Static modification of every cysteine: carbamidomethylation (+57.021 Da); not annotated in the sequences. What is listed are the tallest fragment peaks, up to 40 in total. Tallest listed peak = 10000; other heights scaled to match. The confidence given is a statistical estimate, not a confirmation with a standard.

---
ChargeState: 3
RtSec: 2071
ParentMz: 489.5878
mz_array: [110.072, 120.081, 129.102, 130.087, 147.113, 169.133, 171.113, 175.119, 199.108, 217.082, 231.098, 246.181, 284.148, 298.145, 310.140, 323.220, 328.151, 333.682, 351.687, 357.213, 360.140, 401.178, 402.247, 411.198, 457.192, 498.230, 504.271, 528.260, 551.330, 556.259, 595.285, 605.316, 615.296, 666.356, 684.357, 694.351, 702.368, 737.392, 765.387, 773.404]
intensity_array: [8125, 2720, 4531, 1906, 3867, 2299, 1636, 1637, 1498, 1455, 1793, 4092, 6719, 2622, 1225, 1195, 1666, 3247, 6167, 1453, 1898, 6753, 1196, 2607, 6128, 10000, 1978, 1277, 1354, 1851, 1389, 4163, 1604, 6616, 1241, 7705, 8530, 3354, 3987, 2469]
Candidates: {"DERPPVAPTEQ[+0.9840]VK": 0.95}
PTMs: deamidation on Q11 | Elemental formula: C63H103N17O23 | Monoisotopic mass: 1465.7413 Da | Precursor error: +0.2 ppm | Matched intensity: 75% | Bonds covered: 9 of 12 | From protein: Uncharacterized protein (DPMN_108715, A0A9D4K9F4) | Organism: Dreissena polymorpha | Measured neutral mass: 1465.742 Da
Fragment assignments: 498.230 (b4); 702.368 (y6); 694.351 (b6); 401.178 (b3); 666.356 (a6); 351.687 (y6++); 457.192 (internal-PTEQ[+0.9840]); 129.102 (y1-H2O); 605.316 (y5); 246.181 (y2); 765.387 (b7); 147.113 (y1); 737.392 (a7); 298.145 (b5++); 773.404 (y7); 504.271 (y4); 130.087 (y1-NH3); 360.140 (internal-TEQ[+0.9840]); 556.259 (internal-PTEQ[+0.9840]V); 231.098 (internal-TE); 328.151 (internal-PTE); 171.113 (internal-VA); 199.108 (internal-PT); 217.082 (a2); 357.213 (y3-H2O); 595.285 (b5); 684.357 (y6-H2O); 310.140 (internal-PTE-H2O)

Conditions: Sample origin: Dreissena polymorpha. Protein digestion was performed with trypsin. Tandem mass spectra were obtained on Q Exactive HF.